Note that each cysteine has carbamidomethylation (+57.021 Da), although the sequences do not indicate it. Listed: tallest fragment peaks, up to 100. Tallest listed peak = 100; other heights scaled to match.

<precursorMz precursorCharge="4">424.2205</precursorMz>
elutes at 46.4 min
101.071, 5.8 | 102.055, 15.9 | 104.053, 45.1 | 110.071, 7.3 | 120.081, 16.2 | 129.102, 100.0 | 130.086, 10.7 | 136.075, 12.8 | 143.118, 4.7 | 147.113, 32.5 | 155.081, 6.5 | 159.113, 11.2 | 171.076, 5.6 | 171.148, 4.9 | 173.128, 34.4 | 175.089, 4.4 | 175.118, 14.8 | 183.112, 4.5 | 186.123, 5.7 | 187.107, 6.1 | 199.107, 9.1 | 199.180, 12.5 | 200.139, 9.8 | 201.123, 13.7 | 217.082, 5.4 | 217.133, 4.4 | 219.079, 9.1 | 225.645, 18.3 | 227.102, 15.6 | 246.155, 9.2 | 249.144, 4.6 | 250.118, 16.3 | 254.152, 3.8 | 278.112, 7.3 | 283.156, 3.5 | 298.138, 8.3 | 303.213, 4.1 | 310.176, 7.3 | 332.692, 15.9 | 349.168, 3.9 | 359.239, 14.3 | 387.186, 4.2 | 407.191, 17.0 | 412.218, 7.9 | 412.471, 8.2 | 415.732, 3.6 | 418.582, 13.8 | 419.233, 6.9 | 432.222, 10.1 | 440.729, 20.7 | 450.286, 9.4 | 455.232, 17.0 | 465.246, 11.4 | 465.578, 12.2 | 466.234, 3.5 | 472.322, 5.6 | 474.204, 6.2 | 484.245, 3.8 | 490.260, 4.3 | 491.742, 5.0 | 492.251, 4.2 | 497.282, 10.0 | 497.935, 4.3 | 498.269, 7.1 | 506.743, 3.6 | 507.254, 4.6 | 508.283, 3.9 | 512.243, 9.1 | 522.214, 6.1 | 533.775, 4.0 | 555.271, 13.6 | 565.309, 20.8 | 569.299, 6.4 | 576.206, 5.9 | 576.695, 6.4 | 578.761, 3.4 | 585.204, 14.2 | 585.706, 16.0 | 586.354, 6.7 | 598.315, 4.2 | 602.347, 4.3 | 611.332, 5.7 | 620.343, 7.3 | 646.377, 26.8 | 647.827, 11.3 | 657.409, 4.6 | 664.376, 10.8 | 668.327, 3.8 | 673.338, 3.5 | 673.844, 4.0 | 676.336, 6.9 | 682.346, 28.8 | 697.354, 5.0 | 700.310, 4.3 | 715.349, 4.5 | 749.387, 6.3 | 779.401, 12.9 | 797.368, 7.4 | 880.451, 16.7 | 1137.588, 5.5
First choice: MAKPEASVTDVDFKR 99%
Elemental formula: C73H120N20O24S; Monoisotopic mass: 1692.8505 Da; Precursor error: +1.4 ppm; Share of listed intensity explained: 33%; Precursor neutral mass: 1692.853 Da; Residues whose order the peaks leave open: M1-A2, P4-E5
Marked peaks:
175.12  y1
303.21  y2
450.29  y3
225.65  y3^2+
565.31  y4
283.16  y4^2+
664.38  y5
332.69  y5^2+
779.40  y6
880.45  y7
440.73  y7^2+
490.26  y8^2+
533.78  y9^2+
1137.59  y10
569.30  y10^2+
682.35  y12^2+
455.23  y12^3+
497.94  y13^3+
715.35  b7
507.25  b14^3+
217.13  y3-NH3^2+
673.34  y12-H2O^2+
349.17  b7-H2O^2+
506.74  b10-H2O^2+
175.09  a2
298.14  int. PEA
387.19  int. EASV
102.06  imm. E
104.05  imm. M
120.08  imm. F
498.27  y13^3+ M+1
673.84  y12-H2O^2+ M+1

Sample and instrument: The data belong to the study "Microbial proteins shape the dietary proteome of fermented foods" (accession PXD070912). Experimental condition: material: tempeh; extract: SDS lysate, S-Trap tryptic peptides. The digesting enzyme was trypsin. Mass spectrometer: Orbitrap Exploris 480. Fragmentation method: HCD.